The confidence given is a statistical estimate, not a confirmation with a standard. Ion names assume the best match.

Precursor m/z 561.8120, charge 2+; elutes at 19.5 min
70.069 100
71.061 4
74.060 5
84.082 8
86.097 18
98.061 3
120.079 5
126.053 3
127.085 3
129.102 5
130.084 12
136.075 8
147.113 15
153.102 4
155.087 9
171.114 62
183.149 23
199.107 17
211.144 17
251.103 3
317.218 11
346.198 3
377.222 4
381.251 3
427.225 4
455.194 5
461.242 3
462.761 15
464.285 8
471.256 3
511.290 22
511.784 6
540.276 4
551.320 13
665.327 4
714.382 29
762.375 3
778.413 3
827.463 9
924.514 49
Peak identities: 147.11 is y1 +K, 317.22 is y3 +GI, 464.29 is y4 +F, 551.32 is y5 +S, 714.38 is y6 +Y, 827.46 is y7 +I, 924.51 is y8 +P, 462.76 is y8^2, 511.29 is y9^2 +P, 199.11 is b2 +TP, 129.10 is y1-H2O, 130.08 is y1-NH3, 74.06 is a1, 171.11 is a2, 183.15 is int. PI-CO, 211.14 is int. PI, 251.10 is int. YS, 455.19 is int. YSFG, 461.24 is int. PIYS, 471.26 is int. PPIY, 665.33 is int. PIYSFG, 84.08 is imm K-NH3, 86.10 is imm L/I, 120.08 is imm F, 136.08 is imm Y, 511.78 is y9^2+i
Top candidate: TPPIYSFGIK (99%)
Modified residues: none; Monoisotopic mass: 1121.6121 Da; Precursor error: -2.4 ppm; Share of listed intensity explained: 71%; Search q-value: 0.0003; Species: Apis mellifera; Precursor neutral mass: 1121.609 Da

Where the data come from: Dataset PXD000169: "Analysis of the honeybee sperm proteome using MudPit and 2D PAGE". The sample originates from Apis mellifera. Sample conditions: material: sperm; time: adult male, 2-3 weeks after emergence; method: MudPIT, strong cation exchange then C18, Agilent QTOF. Digested with trypsin.